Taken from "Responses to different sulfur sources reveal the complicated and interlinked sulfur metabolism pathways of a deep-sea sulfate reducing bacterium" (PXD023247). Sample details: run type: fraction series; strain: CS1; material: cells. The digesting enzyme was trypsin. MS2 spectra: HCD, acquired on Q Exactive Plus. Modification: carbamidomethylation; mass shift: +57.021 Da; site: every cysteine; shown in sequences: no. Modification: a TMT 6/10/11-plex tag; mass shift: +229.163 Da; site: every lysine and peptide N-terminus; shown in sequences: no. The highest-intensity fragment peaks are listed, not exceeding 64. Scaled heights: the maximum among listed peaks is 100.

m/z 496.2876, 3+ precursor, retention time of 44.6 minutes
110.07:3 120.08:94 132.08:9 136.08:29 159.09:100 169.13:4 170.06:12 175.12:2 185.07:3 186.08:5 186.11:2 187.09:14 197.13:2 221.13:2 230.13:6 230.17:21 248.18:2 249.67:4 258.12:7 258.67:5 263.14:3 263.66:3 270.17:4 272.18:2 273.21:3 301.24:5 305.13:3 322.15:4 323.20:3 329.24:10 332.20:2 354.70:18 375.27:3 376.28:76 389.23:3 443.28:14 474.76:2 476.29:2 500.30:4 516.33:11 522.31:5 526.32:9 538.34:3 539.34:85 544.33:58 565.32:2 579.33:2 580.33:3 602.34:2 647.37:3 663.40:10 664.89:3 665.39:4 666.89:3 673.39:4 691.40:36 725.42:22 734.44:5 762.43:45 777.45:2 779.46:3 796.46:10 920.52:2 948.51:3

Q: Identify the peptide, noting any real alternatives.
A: VNTFAWYK
Certainty: near certain
Could also be: n/a

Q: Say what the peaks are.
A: 120.08 = imm F, 136.08 = imm Y, 159.09 = imm W, 230.13 = int. AW-CO, 230.17 = cleaved tag, 258.12 = int. AW, 270.17 = y2++, 301.24 = a1, 329.24 = b1, 354.70 = y3-NH3++, 376.28 = y1, 443.28 = b2, 516.33 = a3, 522.31 = y2-NH3, 526.32 = b3-H2O, 539.34 = y2, 544.33 = b3, 663.40 = a4, 673.39 = b4-H2O, 691.40 = b4, 725.42 = y3, 734.44 = a5, 762.43 = b5, 796.46 = y4, 920.52 = a6, 948.51 = b6

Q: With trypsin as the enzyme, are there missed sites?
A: None were missed.

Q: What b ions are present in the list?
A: b1, b2, b3, b4, b5 and b6.

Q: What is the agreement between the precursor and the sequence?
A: The m/z calculates to 496.2868, so the error is +1.6 ppm.